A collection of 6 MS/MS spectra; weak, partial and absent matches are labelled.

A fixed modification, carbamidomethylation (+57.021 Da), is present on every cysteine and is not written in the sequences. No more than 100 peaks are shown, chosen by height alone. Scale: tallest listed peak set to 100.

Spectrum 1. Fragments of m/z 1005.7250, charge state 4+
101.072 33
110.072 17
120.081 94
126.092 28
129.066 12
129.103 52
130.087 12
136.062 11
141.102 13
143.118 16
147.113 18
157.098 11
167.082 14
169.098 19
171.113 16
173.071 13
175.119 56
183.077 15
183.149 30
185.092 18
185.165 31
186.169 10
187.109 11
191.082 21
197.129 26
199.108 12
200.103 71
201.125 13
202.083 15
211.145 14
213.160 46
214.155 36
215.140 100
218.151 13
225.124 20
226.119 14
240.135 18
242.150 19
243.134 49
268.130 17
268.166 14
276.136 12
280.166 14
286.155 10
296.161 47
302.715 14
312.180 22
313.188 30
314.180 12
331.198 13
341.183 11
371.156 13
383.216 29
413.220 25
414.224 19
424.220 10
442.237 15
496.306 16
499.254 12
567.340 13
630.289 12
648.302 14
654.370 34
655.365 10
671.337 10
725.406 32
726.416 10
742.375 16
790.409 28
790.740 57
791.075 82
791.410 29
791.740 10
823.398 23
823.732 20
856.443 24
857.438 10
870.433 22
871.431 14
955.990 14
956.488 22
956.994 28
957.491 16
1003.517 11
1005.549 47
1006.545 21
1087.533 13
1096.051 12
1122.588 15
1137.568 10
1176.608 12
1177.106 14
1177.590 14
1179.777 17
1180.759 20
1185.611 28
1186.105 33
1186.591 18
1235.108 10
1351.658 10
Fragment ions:
ion	m/z
y1	175.119
y2	312.180
y3	383.216
y4	496.306
y5	567.340
y6	654.370
y7	725.406
y8	856.443
y8^3+	286.155
y9	1003.517
y11	1177.590
y13	1351.658
b2	243.134
b4	442.237
y21-H2O^2+	1096.051
b2-H2O	225.124
b3-H2O	296.161
b4-H2O	424.220
a2	215.140
internal-IAQ	313.188
internal-PTGD	371.156
internal-PTGDK	499.254
internal-PSTFQS	648.302
immonium Q	101.072
immonium H	110.072
immonium F	120.081
y7 isotope	726.416
Peptide call: EIAQPTGDKT[Phospho]AAQFSVSPSTFQSPISSSSFMASALAHR
Estimated probability: 0.25
Close rivals: EIAQPTGDKTAAQFSVSPSTFQS[Phospho]PISSSSFMASALAHR - 0.20; EIAQPTGDKTAAQFSVS[Phospho]PSTFQSPISSSSFMASALAHR - 0.15; EIAQPT[Phospho]GDKTAAQFSVSPSTFQSPISSSSFMASALAHR - 0.10; other - 0.30
The site of the modification is ambiguous.
Precursor neutral mass: 4018.871 Da

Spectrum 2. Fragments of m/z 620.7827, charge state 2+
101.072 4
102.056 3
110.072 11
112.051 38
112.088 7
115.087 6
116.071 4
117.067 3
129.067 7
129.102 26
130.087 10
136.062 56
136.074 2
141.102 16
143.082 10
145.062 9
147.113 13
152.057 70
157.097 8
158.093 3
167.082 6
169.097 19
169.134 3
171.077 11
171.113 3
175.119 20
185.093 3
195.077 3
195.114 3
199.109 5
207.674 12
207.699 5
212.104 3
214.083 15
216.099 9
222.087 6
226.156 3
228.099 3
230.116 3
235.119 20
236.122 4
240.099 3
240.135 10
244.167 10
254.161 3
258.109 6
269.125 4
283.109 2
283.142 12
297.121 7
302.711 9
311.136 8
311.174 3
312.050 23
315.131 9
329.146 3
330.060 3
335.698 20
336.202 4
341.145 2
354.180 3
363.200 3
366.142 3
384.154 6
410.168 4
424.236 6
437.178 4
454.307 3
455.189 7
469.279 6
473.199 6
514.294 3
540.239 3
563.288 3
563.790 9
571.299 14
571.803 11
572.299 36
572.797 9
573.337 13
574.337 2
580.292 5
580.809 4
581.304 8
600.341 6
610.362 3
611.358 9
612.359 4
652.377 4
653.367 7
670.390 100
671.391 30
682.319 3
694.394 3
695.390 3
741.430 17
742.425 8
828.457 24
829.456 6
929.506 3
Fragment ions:
ion	m/z
y1	175.119
y3	363.200
y5	573.337
y6	670.390
y6^2+	335.698
y7	741.430
y8	828.457
y9	929.506
b2	145.062
y1-NH3	158.093
y6-H2O	652.377
y6-NH3	653.367
y10-NH3^2+	540.239
b3-H3PO4	214.083
b4-H3PO4	315.131
b6-H3PO4	473.199
a2	117.067
immonium R-NH3	112.088
y6^2+ isotope	336.202
y5 isotope	574.337
y6 isotope	671.391
y8 isotope	829.456
Peptide call: SGS[Phospho]TSAPPLTSR
Estimated probability: 0.95
Close rivals: nothing close
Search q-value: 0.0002
Species: Neurospora crassa
Precursor neutral mass: 1239.551 Da

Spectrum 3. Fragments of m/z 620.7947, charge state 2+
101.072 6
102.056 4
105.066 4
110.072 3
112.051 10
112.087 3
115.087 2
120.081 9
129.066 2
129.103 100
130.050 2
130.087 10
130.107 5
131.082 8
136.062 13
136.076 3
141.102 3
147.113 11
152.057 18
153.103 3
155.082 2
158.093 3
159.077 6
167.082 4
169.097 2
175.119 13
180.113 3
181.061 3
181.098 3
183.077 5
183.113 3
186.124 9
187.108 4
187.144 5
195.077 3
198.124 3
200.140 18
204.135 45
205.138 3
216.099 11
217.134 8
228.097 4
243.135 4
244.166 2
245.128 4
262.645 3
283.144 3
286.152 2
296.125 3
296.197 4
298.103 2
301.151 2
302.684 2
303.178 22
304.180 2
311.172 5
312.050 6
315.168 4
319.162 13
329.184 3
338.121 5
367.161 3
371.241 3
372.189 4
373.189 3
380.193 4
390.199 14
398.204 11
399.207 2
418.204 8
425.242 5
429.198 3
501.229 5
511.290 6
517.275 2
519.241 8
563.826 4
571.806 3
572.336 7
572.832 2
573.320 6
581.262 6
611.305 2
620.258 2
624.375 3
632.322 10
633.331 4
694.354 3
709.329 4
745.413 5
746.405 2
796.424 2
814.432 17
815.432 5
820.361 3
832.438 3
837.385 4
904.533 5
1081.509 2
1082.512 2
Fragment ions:
ion	m/z
y1	147.113
y2	204.135
y3	319.162
y4	390.199
y5	519.241
y6	632.322
y7	745.413
b1	130.050
b3	329.184
y1-H2O	129.103
y1-NH3	130.087
y2-H2O	186.124
y2-NH3	187.108
y3-H2O	301.151
y4-H2O	372.189
y5-H2O	501.229
y8-H3PO4	814.432
b2-H2O	183.077
b3-H2O	311.172
b4-H3PO4	398.204
b5-H3PO4	511.290
b6-H3PO4	624.375
a1	102.056
p-H3PO4^2+	571.806
internal-LEAD	429.198
y1-H2O isotope	130.107
y2 isotope	205.138
b4-H3PO4 isotope	399.207
y6 isotope	633.331
y8-H3PO4 isotope	815.432
Peptide call: [Acetyl]-SAKS[Phospho]ILEADGK
Estimated probability: 0.90
Close rivals: [Acetyl]-S[Phospho]AKSILEADGK - 0.05
The site of the modification is ambiguous.
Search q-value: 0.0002
Species: Neurospora crassa
Precursor neutral mass: 1239.575 Da

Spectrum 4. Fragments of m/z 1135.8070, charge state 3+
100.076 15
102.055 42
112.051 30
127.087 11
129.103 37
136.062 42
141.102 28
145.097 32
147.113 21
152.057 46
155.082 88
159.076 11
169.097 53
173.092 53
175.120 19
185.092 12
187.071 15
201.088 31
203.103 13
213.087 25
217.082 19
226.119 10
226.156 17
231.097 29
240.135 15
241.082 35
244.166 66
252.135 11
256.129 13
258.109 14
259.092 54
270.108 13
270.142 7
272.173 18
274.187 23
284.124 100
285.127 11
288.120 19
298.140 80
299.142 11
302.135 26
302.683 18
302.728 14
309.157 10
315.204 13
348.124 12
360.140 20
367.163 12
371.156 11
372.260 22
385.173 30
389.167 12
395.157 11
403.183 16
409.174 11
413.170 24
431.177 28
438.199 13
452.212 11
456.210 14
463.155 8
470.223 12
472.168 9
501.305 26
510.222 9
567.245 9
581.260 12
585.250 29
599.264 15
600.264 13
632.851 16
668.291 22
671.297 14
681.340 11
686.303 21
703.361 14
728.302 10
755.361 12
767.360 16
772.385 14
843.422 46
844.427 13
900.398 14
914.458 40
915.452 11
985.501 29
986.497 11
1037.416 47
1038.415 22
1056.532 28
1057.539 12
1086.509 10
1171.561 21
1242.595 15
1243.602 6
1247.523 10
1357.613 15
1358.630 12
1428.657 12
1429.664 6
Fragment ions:
ion	m/z
y1	147.113
y2	244.166
y3	372.260
y4	501.305
y6	703.361
b2	173.092
b3	302.135
b4	431.177
b6	599.264
b7	728.302
y1-H2O	129.103
y2-H2O	226.156
y7-H3PO4	772.385
y8-H3PO4	843.422
y9-H3PO4	914.458
y10-H3PO4	985.501
y11-H3PO4	1056.532
y12-H3PO4	1171.561
y13-H3PO4	1242.595
y14-H3PO4	1357.613
y15-H3PO4	1428.657
b2-H2O	155.082
b3-H2O	284.124
b4-H2O	413.170
b5-H2O	510.222
b6-H2O	581.260
a2	145.097
a4	403.183
internal-ADA	258.109
internal-AES-H2O	270.108
internal-AES	288.120
internal-EPA	298.140
internal-DTM	348.124
internal-TEE	360.140
internal-PAES	385.173
internal-SAET	389.167
internal-PAESA	456.210
internal-DEKP	470.223
internal-PAESAE	585.250
immonium E	102.055
b3-H2O isotope	285.127
internal-EPA isotope	299.142
y8-H3PO4 isotope	844.427
y10-H3PO4 isotope	986.497
y11-H3PO4 isotope	1057.539
y13-H3PO4 isotope	1243.602
y15-H3PO4 isotope	1429.664
Peptide call: ATEEPAESAETVDTMDTTADADAAAAS[Phospho]SDEKPK
Estimated probability: 0.95
Close rivals: nothing close
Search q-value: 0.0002
Species: Neurospora crassa
Precursor neutral mass: 3404.399 Da

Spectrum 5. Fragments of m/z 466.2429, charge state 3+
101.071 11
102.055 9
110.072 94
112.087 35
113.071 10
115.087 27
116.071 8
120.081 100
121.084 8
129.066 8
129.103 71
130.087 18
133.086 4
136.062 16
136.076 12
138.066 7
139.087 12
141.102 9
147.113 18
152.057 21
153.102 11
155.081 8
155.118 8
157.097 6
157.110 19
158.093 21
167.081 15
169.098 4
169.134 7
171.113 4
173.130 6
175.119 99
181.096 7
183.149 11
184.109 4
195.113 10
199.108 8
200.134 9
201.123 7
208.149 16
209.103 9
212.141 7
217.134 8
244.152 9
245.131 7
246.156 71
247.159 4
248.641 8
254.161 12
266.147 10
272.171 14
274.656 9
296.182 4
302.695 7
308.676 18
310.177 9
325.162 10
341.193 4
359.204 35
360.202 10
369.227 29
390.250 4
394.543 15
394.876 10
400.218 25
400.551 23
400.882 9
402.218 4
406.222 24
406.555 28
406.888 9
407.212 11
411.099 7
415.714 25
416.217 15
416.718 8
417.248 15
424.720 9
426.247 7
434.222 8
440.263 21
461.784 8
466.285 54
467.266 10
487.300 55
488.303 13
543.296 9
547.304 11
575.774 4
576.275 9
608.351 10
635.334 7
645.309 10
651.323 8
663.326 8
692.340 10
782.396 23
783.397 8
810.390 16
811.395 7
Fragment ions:
ion	m/z
y1	175.119
y3	434.222
y4	547.304
b5	651.323
y1-H2O	157.110
y1-NH3	158.093
y3-NH3^2+	209.103
b4-H3PO4	440.263
immonium Q	101.071
immonium R-NH3	112.087
Peptide call: RTS[Phospho]LIAQLQMR
Estimated probability: 0.65
Close rivals: RT[Phospho]SLIAQLQMR - 0.25
The site of the modification is ambiguous.
Species: Neurospora crassa
Precursor neutral mass: 1395.707 Da

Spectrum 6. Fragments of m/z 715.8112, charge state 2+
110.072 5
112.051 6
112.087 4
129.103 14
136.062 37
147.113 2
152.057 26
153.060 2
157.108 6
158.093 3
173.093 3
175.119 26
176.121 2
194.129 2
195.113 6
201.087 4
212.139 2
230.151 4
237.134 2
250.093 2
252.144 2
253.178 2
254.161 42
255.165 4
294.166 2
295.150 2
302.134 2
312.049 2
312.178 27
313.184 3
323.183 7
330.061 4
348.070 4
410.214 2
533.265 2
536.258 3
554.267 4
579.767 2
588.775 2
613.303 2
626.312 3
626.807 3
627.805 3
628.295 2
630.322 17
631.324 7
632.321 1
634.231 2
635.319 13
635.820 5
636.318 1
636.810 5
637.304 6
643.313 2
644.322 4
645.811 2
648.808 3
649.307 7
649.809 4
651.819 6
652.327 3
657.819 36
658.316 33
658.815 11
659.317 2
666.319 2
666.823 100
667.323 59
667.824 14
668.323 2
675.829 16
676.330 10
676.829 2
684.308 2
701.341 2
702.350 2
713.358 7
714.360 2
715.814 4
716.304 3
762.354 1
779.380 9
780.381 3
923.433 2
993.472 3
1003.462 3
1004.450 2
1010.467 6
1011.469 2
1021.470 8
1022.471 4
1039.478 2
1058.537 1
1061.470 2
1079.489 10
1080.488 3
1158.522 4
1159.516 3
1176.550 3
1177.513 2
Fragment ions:
ion	m/z
y1	175.119
y2	312.178
y7	779.380
y9	923.433
y10	1010.467
b2	254.161
y1-H2O	157.108
y1-NH3	158.093
y2-H2O	294.166
y2-NH3	295.150
y7-NH3	762.354
y11-H3PO4	1079.489
y12-H3PO4	1176.550
y12-H3PO4^2+	588.775
b2-NH3	237.134
b3-H3PO4	323.183
b4-H3PO4	410.214
b6-H3PO4	554.267
b6-H2O	634.231
b11-H3PO4	1021.470
b12-H3PO4	1158.522
b12-H3PO4^2+	579.767
p-H3PO4^2+	666.823
p^2+	715.814
immonium H	110.072
immonium R-NH3	112.087
y1 isotope	176.121
b2 isotope	255.165
y2 isotope	313.184
p-H3PO4^2+ isotope	667.323
p-H3PO4^2+ 2nd isotope	667.824
p-H3PO4^2+ 3rd isotope	668.323
y7 isotope	780.381
y10 isotope	1011.469
b11-H3PO4 isotope	1022.471
y11-H3PO4 isotope	1080.488
b12-H3PO4 isotope	1159.516
Peptide call: RPS[Phospho]SGSPGPSEHR
Estimated probability: 0.98
Close rivals: nothing close
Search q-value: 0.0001
Species: Neurospora crassa
Precursor neutral mass: 1429.608 Da

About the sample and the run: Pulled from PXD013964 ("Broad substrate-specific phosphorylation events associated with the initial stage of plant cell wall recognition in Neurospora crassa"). The sample material stems from Neurospora crassa. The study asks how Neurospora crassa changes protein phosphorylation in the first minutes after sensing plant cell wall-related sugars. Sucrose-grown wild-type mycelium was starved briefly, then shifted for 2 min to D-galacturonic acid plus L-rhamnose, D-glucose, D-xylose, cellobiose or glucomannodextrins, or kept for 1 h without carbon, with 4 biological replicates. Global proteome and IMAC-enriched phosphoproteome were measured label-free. Proteolysis was carried out with trypsin. Instrument for these spectra: Q Exactive.